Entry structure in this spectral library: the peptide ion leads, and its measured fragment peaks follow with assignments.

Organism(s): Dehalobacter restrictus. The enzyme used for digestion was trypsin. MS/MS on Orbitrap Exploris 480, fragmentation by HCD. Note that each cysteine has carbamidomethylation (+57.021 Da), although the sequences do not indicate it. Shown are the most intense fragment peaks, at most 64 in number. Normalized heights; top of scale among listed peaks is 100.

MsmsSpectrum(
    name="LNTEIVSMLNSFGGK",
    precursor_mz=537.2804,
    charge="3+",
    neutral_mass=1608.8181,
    mass_to_charge=np.array([110.071,116.071,120.081,129.102,130.065,130.086,132.081,133.032,136.076,143.082,147.113,150.058,155.081,157.133,171.113,175.119,183.113,185.165,191.085,199.108,199.181,201.124,204.134,213.160,215.139,216.098,217.137,219.080,228.134,231.098,243.135,244.093,245.165,261.156,262.119,263.142,268.166,301.114,329.181,339.202,344.182,345.140,408.224,437.761,440.215,458.225,495.256,530.226,553.298,571.310,592.272,607.356,609.298,692.397,693.290,703.395,720.440,722.382,777.462,805.482,853.422,874.514,940.455,975.575]),
    height=np.array([7,8,40,18,11,7,7,16,19,12,15,52,26,7,45,15,9,16,13,32,7,8,12,9,9,11,10,8,20,15,7,7,7,28,9,25,11,8,8,8,8,8,24,61,16,27,29,6,9,11,15,40,67,16,7,10,14,48,37,13,14,100,24,16]),
    annotation=["","","immonium F","y1-H2O","","y1-NH3","","","","","y1","","","","","","","","","","","","y2","","","","","","b2","","","","","y3","internal FGG","","","","b3","","internal TEI","internal NTE","y4","","b4-H2O","b4","y5","","b5-H2O","b5","y6-NH3","","y6","","","","","y7","","","y8","","y9",""]
)
Match probability: 99%

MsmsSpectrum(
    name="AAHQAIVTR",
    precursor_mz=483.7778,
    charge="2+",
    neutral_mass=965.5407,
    mass_to_charge=np.array([110.071,112.087,115.087,129.102,130.086,136.062,136.076,138.066,147.113,155.092,157.109,158.092,166.061,175.109,175.119,181.108,183.149,185.128,195.077,209.092,209.104,211.145,223.156,226.119,232.141,246.156,249.099,251.151,253.166,257.162,259.140,262.129,266.125,270.193,272.173,276.167,280.141,297.167,337.162,358.210,371.202,375.235,392.718,395.222,408.199,412.741,448.262,466.106,466.258,467.298,479.235,488.319,543.731,559.356,571.285,595.206,598.286,647.336,669.406,670.388,687.415,687.490,744.390,824.473]),
    height=np.array([100,11,8,28,9,8,10,6,12,9,4,6,4,4,44,5,4,3,4,4,11,9,7,4,8,7,4,12,7,8,6,11,16,11,6,4,29,9,5,3,4,8,6,26,8,47,10,4,8,20,3,18,7,66,11,3,4,3,7,14,92,5,5,9]),
    annotation=["immonium H","immonium R-NH3","a2","","","","","","","","y1-H2O","y1-NH3","","","y1","internal AH-CO","","internal AI","","","internal AH","","","","","","","","","","y2-NH3","b3-H2O","internal HQ","","","y2","b3","","internal AHQ","y3-NH3","","y3","","","b4","y7++","y8++","","","","b5","y4","","y5","","","","","y6-H2O","y6-NH3","y6","","","y7"]
)
Match probability: 99%